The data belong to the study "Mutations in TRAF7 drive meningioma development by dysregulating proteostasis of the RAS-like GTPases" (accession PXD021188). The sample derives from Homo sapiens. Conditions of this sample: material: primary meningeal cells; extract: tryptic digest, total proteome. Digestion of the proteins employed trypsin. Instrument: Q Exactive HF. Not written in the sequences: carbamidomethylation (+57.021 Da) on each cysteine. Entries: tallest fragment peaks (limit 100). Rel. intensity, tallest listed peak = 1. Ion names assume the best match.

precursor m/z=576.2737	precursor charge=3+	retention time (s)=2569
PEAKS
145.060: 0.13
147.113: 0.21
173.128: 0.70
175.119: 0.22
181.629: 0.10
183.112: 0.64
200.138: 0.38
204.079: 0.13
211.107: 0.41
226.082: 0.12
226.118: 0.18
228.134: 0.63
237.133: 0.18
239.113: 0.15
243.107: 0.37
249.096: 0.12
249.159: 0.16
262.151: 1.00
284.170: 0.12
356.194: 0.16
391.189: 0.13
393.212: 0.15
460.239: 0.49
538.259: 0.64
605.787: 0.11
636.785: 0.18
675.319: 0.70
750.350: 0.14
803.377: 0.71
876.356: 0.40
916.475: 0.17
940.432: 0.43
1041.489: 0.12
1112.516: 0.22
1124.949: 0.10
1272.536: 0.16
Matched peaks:
y_1+: 175.119
y_2+: 262.151
y_3+: 391.189
y_4+: 538.259
y_5+: 675.319
y_6+: 803.377
y_7+: 940.432
y_8+: 1041.489
y_9+: 1112.516
y_10+: 1272.536
y_10++: 636.785
y_12++: 750.350
b_2+: 228.134
b_3+: 356.194
b_2-NH3+: 211.107
a_2+: 200.138
int. TH: 239.113
int. NQ: 243.107
Top candidate: LNQVCATHQHFESR (0.99)
Mods: only the fixed ones; Formula: C72H111N25O23S; Theoretical neutral mass: 1725.8005 Da; Intensity explained: 61%; Protein: Unconventional myosin-Ib (MYO1B, O43795); Position in protein: 479-492; Measured neutral mass: 1725.799 Da; Residues the ladder does not order: L1-N2